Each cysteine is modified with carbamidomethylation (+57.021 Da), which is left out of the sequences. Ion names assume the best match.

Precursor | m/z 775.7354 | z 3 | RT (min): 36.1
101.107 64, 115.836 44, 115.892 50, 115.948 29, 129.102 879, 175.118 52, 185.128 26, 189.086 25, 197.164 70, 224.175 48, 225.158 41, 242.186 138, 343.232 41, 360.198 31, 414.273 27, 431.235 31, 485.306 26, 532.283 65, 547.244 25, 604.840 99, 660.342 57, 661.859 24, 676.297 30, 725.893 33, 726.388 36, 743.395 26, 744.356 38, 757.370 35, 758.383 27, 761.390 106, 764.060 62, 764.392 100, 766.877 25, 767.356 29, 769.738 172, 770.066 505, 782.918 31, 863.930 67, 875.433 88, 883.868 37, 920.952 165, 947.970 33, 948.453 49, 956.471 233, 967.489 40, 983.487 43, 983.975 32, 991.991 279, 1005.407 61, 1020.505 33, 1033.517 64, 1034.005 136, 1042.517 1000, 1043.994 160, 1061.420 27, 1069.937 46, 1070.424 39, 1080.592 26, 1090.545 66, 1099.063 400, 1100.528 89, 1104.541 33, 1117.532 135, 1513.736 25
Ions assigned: 101.11 a1, 175.12 y1, 185.13 internal IA, 224.18 b2-H2O, 225.16 b2-NH3, 242.19 b2, 343.23 b3, 360.20 y3, 414.27 b4, 431.24 y4, 485.31 b5, 532.28 y5, 604.84 b12^2, 660.34 y6, 661.86 b13^2, 725.89 b14^2, 744.36 y7-NH3, 757.37 y14^2, 761.39 y7, 769.74 prec-H2O^3, 770.07 prec-NH3^3, 782.92 b15^2, 863.93 y16^2, 875.43 y8, 920.95 y17^2, 956.47 y18^2, 983.49 y19-NH3^2, 991.99 y19^2, 1033.52 y20-H2O^2, 1034.01 y20-NH3^2, 1042.52 y20^2, 1090.55 y21-NH3^2, 1099.06 y21^2, 1117.53 y10, 1513.74 y14
Proposed peptides:
  KLTAANGRPIADNQNTQTAGQR, 0.99
Molecular formula: C94H161N35O34
Explained intensity: 67%
Measured neutral mass: 2324.184 Da

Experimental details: Digest: trypsin. MS2 spectra: HCD, acquired on Orbitrap Exploris 480.